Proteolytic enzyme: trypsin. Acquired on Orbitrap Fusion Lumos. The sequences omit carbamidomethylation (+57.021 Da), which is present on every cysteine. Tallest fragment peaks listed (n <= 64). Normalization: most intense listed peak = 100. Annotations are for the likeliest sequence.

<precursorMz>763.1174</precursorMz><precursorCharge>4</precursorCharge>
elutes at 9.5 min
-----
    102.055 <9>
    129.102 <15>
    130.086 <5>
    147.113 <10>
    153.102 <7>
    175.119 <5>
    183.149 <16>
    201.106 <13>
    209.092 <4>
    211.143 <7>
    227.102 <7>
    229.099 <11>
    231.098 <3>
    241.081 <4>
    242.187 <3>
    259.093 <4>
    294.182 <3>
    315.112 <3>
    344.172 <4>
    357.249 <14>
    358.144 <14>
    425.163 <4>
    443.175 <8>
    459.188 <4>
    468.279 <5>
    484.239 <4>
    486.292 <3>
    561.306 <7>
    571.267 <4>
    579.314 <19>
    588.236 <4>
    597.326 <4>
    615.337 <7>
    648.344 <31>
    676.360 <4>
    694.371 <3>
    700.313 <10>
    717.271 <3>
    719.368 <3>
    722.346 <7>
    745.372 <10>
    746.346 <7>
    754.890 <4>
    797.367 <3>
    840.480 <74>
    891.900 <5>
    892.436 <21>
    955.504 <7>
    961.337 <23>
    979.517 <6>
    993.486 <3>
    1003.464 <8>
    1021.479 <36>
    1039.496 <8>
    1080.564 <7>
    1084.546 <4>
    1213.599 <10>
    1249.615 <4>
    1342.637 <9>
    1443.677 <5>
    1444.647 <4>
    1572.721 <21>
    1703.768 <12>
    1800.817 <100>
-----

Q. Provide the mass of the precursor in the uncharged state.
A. Neutral mass = 4 × (m/z − 1.00728) = 3048.440 Da.

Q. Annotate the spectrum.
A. 102.055 -> a1+; 129.102 -> y1-H2O+; 130.086 -> y1-NH3+; 147.113 -> y1+; 183.149 -> internal PI-CO; 201.106 -> internal PM-CO; 209.092 -> b2-H2O+; 211.143 -> internal PI; 227.102 -> b2+; 229.099 -> internal PM; 231.098 -> internal ET; 241.081 -> internal EE-H2O; 242.187 -> y2-H2O+; 259.093 -> internal EE; 357.249 -> y3+; 358.144 -> internal PME; 443.175 -> internal EPSE; 459.188 -> internal PMET; 468.279 -> b4+; 484.239 -> internal PKEE; 486.292 -> y4+; 579.314 -> b5-H2O+; 588.236 -> internal PMETE; 597.326 -> b5+; 615.337 -> y5+; 676.360 -> b6-H2O+; 694.371 -> b6+; 717.271 -> internal PMETEE; 722.346 -> y12++; 840.480 -> y7+; 891.900 -> y15-H2O++; 892.436 -> b8-H2O+; 955.504 -> y8+; 1021.479 -> b9-H2O+; 1039.496 -> b9+; 1084.546 -> y9+; 1213.599 -> y10+; 1249.615 -> b11+; 1342.637 -> y11+; 1443.677 -> y12+; 1572.721 -> y13+; 1703.768 -> y14+; 1800.817 -> y15+

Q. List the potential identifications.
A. EPIKEPSEEPLPMETEEEDPKEEPIK
Confidence: near certain

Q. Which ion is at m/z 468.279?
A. The annotation at m/z 468.279 is b4+, which stands for the first 4 residues (EPIK), charge 1+.

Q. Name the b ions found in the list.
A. b2, b4, b5, b6, b9 and b11.